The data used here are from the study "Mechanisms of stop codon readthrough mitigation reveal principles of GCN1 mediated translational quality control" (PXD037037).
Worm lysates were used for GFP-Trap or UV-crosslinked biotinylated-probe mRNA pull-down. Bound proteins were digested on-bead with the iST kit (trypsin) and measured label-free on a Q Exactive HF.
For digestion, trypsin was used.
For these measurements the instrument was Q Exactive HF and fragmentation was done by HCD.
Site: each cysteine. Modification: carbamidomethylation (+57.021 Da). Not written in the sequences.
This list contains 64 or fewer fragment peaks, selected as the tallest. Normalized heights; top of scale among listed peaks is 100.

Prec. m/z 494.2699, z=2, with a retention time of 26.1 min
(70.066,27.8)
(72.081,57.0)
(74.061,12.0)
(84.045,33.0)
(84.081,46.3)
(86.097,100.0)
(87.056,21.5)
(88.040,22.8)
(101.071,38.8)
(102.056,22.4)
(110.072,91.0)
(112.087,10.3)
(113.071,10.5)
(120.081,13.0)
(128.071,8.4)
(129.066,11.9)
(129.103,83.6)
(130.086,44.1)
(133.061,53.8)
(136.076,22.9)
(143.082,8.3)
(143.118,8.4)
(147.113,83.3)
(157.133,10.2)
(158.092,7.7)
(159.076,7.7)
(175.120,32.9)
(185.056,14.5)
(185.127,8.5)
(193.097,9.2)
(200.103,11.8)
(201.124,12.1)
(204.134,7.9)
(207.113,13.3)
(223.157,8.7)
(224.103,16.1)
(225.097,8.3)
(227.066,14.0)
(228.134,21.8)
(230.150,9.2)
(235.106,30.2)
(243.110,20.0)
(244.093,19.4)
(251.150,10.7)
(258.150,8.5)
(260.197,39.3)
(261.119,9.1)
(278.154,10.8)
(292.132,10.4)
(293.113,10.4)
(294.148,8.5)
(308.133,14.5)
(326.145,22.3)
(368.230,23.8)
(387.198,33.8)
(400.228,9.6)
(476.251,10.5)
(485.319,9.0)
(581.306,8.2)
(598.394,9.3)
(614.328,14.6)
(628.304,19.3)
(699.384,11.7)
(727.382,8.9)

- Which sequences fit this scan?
  TSHIAALM[+15.9949]K (0.99)

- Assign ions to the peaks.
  [(86.10, "immonium L/I"), (110.07, "immonium H"), (129.10, "y(1)-H2O"), (147.11, "y(1)"), (84.08, "immonium K-NH3"), (130.09, "y(1)-NH3"), (368.23, "y(7)-CH4SO++"), (326.15, "b(3)"), (308.13, "b(3)-H2O"), (74.06, "a(1)"), (400.23, "y(7)++"), (598.39, "y(6)-CH4SO"), (230.15, "y(2)-CH4SO"), (294.15, "y(2)"), (581.31, "b(6)")]

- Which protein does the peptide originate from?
  26S rRNA (cytosine-C(5))-methyltransferase nsun-1 (nsun-1, Q9TYV5, Caenorhabditis elegans), residues 320 to 328.

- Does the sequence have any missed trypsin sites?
  Zero.

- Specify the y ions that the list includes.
  y1, y2 and y7.

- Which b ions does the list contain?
  b3 and b6.